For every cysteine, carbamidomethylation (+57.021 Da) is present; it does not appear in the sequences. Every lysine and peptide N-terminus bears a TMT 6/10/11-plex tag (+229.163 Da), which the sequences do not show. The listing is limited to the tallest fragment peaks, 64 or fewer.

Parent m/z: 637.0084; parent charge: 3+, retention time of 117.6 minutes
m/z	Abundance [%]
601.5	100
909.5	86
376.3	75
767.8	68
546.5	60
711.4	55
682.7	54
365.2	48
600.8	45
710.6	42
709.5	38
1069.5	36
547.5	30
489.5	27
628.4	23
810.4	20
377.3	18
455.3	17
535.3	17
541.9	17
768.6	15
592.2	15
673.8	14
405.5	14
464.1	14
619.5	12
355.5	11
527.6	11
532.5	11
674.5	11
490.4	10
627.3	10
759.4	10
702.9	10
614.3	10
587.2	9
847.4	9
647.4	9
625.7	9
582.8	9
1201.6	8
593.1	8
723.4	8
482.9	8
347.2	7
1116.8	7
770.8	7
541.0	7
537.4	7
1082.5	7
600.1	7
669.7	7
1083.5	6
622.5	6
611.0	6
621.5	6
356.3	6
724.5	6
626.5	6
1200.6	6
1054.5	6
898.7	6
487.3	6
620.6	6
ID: TSASFSENFYGLK
Chance of being right: 0.99
Alternatives: none close
Chemical formula: C82[13C]8H135N17[15N]2O26
Matched intensity: 39%
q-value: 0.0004
Source protein: Peroxisome assembly protein 12 (PEX12, O00623)
Organism: Homo sapiens
Observed mass: 1908.003 Da
Order not shown by the fragments: T1-F5, E7-N8
Assignments: 355.5 is y4++, 376.3 is y1, 377.3 is y1 M+1, 489.5 is y2, 490.4 is y2 M+1, 527.6 is b8++, 546.5 is y3, 600.8 is b9++, 682.7 is b10++, 709.5 is y4, 710.6 is y10++ or b11++, 723.4 is b5, 767.8 is b12++, 810.4 is b6, 1200.6 is b9

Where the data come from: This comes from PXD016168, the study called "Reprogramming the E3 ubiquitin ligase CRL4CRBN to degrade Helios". Sampled organism(s): Homo sapiens. Sample details: run type: fraction series; strain: Jurkat; material: cells; health: T-cell acute lymphoblastic leukemia cell line; time: 4 hours; tmt channels: vehicle (DMSO) x3, ALV1 1 µM, ALV2 1 µM; fraction: 23. Digestion of the proteins employed trypsin. Recorded with CID fragmentation (instrument: Orbitrap Fusion Lumos). MS2 resolution: low (0.5 m/z tolerance).